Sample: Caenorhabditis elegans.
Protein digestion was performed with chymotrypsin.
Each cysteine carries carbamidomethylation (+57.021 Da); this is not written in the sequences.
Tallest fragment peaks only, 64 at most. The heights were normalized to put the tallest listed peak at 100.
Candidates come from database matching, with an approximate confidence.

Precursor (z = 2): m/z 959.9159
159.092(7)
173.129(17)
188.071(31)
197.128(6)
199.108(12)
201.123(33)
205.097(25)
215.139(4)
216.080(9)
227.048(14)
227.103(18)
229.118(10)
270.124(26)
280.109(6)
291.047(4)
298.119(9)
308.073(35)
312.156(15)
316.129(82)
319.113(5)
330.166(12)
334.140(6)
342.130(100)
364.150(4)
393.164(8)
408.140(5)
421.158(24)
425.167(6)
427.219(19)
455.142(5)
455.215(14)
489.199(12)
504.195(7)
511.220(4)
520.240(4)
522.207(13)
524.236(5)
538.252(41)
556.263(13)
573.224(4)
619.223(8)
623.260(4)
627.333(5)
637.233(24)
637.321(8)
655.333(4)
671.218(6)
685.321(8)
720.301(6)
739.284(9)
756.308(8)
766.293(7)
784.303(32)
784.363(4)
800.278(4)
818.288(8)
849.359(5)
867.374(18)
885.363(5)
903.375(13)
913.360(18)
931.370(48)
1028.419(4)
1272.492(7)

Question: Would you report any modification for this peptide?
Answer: Yes. What should be reported: oxidation on M2.

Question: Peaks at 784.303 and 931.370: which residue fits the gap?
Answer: The observed gap, 147.067, agrees with the residue mass of phenylalanine (F), 147.068.

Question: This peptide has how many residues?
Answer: The peptide is 15 residues long.

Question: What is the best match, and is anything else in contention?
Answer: CM(+15.99)ITDFFPEDITVEW - 99%

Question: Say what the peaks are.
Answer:
  205.097 y1
  334.140 y2
  308.073 b2
  421.158 b3
  522.207 b4
  637.233 b5
  784.303 b6
  931.370 b7
  1028.419 b8
  1272.492 b10
  316.129 y2-H2O
  504.195 b4-H2O
  619.223 b5-H2O
  720.301 b6-CH4SO
  766.293 b6-H2O
  867.374 b7-CH4SO
  913.360 b7-H2O
  393.164 a3
  756.308 a6
  903.375 a7
  312.156 int ITD-H2O
  330.166 int ITD
  342.130 int PED
  364.150 int TDF
  455.215 int PEDI
  489.199 int FPED
  511.220 int TDFF
  556.263 int PEDIT
  655.333 int PEDITV
  159.092 imm. W

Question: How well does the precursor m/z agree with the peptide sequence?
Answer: The calculated m/z equals 959.9155; accordingly, the error equals +0.4 ppm.